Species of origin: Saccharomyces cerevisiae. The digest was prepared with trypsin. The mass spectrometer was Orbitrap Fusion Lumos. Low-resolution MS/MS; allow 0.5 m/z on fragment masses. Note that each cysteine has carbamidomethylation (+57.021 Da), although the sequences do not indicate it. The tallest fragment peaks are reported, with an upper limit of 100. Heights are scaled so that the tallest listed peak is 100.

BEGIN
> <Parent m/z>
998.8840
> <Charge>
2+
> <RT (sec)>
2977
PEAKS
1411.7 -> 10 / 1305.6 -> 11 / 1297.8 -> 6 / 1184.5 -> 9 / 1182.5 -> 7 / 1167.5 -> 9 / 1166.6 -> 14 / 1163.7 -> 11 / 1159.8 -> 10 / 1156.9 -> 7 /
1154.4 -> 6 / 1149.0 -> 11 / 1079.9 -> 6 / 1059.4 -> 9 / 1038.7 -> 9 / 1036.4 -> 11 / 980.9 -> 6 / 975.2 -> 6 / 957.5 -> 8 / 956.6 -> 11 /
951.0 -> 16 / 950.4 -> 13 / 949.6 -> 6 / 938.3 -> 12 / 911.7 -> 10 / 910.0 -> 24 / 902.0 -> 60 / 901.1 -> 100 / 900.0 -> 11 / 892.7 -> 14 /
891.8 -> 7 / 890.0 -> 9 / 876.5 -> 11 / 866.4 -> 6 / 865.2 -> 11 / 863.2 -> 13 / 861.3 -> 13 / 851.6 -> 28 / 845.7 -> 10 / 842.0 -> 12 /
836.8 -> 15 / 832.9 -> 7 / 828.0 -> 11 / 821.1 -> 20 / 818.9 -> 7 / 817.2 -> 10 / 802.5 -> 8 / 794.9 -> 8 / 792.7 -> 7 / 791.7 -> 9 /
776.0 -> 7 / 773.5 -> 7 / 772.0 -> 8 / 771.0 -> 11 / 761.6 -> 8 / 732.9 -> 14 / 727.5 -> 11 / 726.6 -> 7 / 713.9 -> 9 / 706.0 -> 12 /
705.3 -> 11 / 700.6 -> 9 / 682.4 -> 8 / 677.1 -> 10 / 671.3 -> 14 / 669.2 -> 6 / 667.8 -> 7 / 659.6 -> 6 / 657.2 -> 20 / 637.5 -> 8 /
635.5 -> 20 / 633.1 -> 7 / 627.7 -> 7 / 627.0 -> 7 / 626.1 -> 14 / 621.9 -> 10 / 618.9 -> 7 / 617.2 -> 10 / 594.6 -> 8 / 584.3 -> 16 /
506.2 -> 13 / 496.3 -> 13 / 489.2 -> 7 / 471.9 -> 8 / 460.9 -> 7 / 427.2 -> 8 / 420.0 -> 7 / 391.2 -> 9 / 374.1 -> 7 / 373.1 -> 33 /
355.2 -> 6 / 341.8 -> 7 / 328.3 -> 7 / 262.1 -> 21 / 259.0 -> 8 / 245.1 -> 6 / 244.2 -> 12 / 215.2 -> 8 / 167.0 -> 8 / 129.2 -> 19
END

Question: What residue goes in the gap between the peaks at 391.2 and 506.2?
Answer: The peaks are 115.0 apart, matching aspartate (D) with residue mass 115.0.

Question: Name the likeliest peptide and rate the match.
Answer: KRAAS[+79.9663]EES[+79.9663]DVEEDEDK (secure)

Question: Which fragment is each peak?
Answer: y3-H2O at 373.1 | y2 at 262.1 | y1-H2O at 129.2 | y7 at 863.2 | b5-H3PO4 at 496.3 | y4 at 506.2 | b6-H2O at 705.3 | b9-H3PO4 at 1036.4 | y11-H3PO4 at 1305.6 | y5-H2O or b10++ at 617.2 | y3 at 391.2 | b4 at 427.2 | y4-NH3 at 489.2 | a3 at 328.3

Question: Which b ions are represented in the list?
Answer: b4.